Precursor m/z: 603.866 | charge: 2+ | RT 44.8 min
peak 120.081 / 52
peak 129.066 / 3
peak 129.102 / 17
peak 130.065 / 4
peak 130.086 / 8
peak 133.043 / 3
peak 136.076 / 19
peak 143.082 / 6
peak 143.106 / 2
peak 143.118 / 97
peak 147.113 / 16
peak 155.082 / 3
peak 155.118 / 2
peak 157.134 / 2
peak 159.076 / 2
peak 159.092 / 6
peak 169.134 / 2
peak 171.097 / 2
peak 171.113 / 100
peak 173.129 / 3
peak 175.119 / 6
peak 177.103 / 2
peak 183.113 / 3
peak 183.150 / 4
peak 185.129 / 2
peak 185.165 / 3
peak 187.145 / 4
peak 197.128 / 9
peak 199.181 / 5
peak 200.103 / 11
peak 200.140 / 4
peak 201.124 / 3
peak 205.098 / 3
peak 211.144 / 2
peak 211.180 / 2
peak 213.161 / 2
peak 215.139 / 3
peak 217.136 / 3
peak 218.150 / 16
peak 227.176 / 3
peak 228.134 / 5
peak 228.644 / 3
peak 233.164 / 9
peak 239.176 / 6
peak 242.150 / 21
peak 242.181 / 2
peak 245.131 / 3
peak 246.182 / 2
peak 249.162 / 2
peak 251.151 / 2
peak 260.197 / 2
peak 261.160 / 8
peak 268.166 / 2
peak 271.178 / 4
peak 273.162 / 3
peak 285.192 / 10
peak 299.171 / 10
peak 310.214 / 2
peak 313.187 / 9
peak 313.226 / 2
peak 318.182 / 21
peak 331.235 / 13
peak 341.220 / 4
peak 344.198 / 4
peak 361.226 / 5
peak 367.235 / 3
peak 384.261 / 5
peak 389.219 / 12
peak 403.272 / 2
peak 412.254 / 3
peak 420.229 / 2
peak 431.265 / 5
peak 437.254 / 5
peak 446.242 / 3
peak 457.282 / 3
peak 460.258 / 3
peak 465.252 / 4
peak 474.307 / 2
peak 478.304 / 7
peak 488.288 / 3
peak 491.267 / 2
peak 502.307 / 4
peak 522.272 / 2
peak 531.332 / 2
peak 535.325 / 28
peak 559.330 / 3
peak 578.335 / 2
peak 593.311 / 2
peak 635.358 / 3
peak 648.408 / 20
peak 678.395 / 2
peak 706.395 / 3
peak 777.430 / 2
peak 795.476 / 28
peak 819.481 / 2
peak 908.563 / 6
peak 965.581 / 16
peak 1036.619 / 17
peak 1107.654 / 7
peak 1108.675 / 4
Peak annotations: immonium F (120.081), AG internal (129.066), y1-H2O (129.102), y1-NH3 (130.086), AA internal (143.082), a2 (143.118), y1 (147.113), LA-CO internal (157.134), b2 (171.113), GF-CO internal (177.103), LA internal (185.129), AAG internal (200.103), y2-H2O (200.140), y2-NH3 (201.124), GF internal (205.098), y2 (218.150), LF-CO internal (233.164), b3 (242.150), LF internal (261.160), a4 (271.178), b4 (299.171), AAGL internal (313.187), y3-H2O (313.226), GLF internal (318.182), y3 (331.235), a5 (384.261), AGLF internal (389.219), b5 (412.254), GLFI internal (431.265), FIGF internal (465.252), y4 (478.304), a6 (531.332), y5 (535.325), b6 (559.330), y6 (648.408), y7 (795.476), y8 (908.563), y9 (965.581), y10 (1036.619), y11 (1107.654)
Sequence: VAAGLFIGFLAK
Estimated probability: 99%
Mods: none
Chemical formula: C60H95N13O13
Calculated monoisotopic mass: 1205.7172 Da
Share of listed intensity explained: 75%
Bonds covered: 11 of 11
Order not shown by the fragments: none

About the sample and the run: Protease for the digest: trypsin. The instrument was Q Exactive HF, and the fragmentation method was HCD.